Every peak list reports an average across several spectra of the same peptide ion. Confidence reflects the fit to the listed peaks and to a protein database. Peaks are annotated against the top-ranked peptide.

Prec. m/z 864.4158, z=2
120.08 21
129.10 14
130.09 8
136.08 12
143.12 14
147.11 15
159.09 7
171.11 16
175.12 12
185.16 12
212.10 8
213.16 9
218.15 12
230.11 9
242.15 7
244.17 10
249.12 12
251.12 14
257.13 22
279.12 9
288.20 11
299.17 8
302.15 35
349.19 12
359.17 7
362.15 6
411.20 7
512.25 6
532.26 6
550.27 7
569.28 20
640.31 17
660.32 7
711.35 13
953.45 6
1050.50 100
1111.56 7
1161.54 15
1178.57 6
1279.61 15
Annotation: 147.11 (y1 +K), 218.15 (y2 +A), 349.19 (y3 +M), 512.25 (y4 +Y), 569.28 (y5 +G), 640.31 (y6 +A), 711.35 (y7 +A), 953.45 (y9 +NQ), 1050.50 (y10 +P), 1178.57 (y11 +Q), 1279.61 (y12 +T), 171.11 (b2 +GL), 302.15 (b3 +M), 550.27 (b5 +FT), 129.10 (y1-H2O), 130.09 (y1-NH3), 1161.54 (y11-NH3), 532.26 (b5-H2O), 660.32 (b6-H2O), 143.12 (a2), 212.10 (int PN), 230.11 (int TQ), 249.12 (int FT), 251.12 (int MF-CO), 279.12 (int MF), 411.20 (int PNQA), 120.08 (Imm-F), 136.08 (Imm-Y)
Hits:
1. GLMFTQPNQAAGYMAK [99%]
Modified residues: none; Theoretical neutral mass: 1726.8171 Da; Share of listed intensity explained: 79%; Backbone bonds with an ion: 13 of 15; Stretches of unproven order: G1-L2, N8-Q9

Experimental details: The sample was obtained from Escherichia coli. The peptide ions were fragmented by HCD.